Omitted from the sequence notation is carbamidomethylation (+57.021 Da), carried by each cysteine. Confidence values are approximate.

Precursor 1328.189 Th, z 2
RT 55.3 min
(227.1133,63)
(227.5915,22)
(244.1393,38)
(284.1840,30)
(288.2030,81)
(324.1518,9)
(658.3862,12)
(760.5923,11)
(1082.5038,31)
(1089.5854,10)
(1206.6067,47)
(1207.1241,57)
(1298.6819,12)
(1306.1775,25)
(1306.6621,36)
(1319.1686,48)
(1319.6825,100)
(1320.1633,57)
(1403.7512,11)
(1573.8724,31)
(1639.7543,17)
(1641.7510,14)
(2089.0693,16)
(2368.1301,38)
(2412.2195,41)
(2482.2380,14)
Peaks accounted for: 227.1133 b2-NH3 | 244.1393 b2 | 288.2030 y2 | 324.1518 internal-PPE | 658.3862 y6 | 1082.5038 b10 | 1089.5854 y10 | 1206.6067 y23++ | 1319.1686 precursor-H2O++ | 1319.6825 precursor-NH3++ | 1403.7512 y13 | 1573.8724 y15 | 2089.0693 y20 | 2368.1301 b23 | 2412.2195 y23
Best hit: SRPPEVTGEEAVSQVVAFNAGLELR
Assignment confidence: 0.90
Modifications: none
Chemical formula: C115H187N33O39
Calculated mass: 2654.3664 Da
Intensity explained: 66%
Cleavages seen: 7 of 24
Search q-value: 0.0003
Source protein: DUF481 domain-containing protein (MXAN_6090, Q1CZE8)
Protein positions: 142-166
Taxon: Myxococcus xanthus
Precursor neutral mass: 2654.363 Da

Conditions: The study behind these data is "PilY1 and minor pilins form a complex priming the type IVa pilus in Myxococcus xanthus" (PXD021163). Sample organism: Myxococcus xanthus DK 1622. The sample: strain: DK1622 derivative. Peptides were generated by digestion with trypsin. Instrument: Q Exactive.